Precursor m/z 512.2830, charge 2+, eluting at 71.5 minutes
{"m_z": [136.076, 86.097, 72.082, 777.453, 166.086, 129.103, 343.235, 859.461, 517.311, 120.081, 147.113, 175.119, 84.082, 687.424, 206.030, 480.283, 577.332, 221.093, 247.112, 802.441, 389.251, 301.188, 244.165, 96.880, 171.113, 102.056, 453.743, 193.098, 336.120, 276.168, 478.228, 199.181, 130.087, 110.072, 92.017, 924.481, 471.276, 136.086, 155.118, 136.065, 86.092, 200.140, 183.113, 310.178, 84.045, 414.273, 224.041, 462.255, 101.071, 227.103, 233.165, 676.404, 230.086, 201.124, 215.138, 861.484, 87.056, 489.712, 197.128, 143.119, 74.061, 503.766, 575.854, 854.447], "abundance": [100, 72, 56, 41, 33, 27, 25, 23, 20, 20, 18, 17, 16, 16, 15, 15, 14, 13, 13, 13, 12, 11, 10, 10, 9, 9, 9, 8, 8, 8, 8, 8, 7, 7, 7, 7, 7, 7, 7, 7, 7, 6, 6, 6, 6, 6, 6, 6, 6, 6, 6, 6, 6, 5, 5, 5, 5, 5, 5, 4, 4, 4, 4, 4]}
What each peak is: y1+ at 147.11, y2+ at 244.17, y3+ at 301.19, y4+ at 414.27, y5+ at 577.33, y6+ at 676.40, y7+ at 777.45, y8+ at 924.48, b2+ at 247.11, y1-H2O+ at 129.10, y1-NH3+ at 130.09, y8-H2O++ at 453.74, b2-CH4SO+ at 183.11, p-CH4SO++ at 480.28, p-NH3++ at 503.77, internal LG-CO at 143.12, internal LG at 171.11, internal TV at 201.12, immonium V at 72.08, immonium T at 74.06, immonium K-NH3 at 84.08, immonium L/I at 86.10, immonium Y at 136.08
Peptide call: VM[Oxidation]TVYLGPK
Assignment confidence: confident, 99%
Lower-ranked matches: n/a
PTMs: oxidation on M2; Error: +4.3 ppm; Share of listed intensity explained: 54%; Bonds covered: 8 of 8; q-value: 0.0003; From protein: Lanosterol 14-alpha demethylase CYP51 (ERG11, P10614); Organism: Saccharomyces cerevisiae

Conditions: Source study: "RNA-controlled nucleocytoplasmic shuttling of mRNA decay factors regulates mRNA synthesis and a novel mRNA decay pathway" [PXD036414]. Taxonomy: Saccharomyces cerevisiae. Sample conditions: treatment: anti-FLAG pull-down (bait Xrn1-FLAG); extract: SDS-PAGE in-gel tryptic digest. The peptides come from proteins digested with trypsin. The measurements used Q Exactive as the mass spectrometer and HCD for fragmentation.